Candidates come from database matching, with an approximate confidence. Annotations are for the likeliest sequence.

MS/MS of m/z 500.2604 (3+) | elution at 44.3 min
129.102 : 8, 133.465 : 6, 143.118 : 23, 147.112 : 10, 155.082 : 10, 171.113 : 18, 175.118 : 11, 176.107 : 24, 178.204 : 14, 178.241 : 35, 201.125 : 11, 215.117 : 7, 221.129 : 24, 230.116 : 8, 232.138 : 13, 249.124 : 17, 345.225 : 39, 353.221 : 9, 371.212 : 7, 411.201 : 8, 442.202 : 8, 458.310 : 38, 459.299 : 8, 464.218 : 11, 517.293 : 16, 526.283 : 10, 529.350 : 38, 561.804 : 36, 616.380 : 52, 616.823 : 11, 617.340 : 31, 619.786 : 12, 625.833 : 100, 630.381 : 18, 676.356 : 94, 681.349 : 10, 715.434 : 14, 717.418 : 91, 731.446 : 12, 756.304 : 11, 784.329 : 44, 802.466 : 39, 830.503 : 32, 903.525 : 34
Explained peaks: 143.118 -> internal LG-CO; 171.113 -> internal LG; 175.118 -> y1; 215.117 -> y2-NH3; 221.129 -> a2; 230.116 -> internal TQ; 232.138 -> y2; 249.124 -> b2; 345.225 -> y3; 458.310 -> y4; 526.283 -> y10++; 529.350 -> y5; 561.804 -> y11++; 616.380 -> y6; 616.823 -> y12-H2O++; 625.833 -> y12++; 676.356 -> y13++; 715.434 -> y7; 784.329 -> b7
Peptide call: FTQANAEVSALLGR plus a sodium ion in place of a proton (+21.982 Da), site not determined
Confidence: strong
Lower-ranked matches: none in contention
Protein: Uncharacterized protein (I4F81_006437, A0ACC3C0N1) | Observed mass: 1497.759 Da

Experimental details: The sample comes from Pyropia haitanensis. Conditions of this sample: material: thalli; treatment: desiccation to 5% relative water content. The protein sample was treated with trypsin for digestion. These are HCD spectra acquired on Orbitrap Fusion Lumos.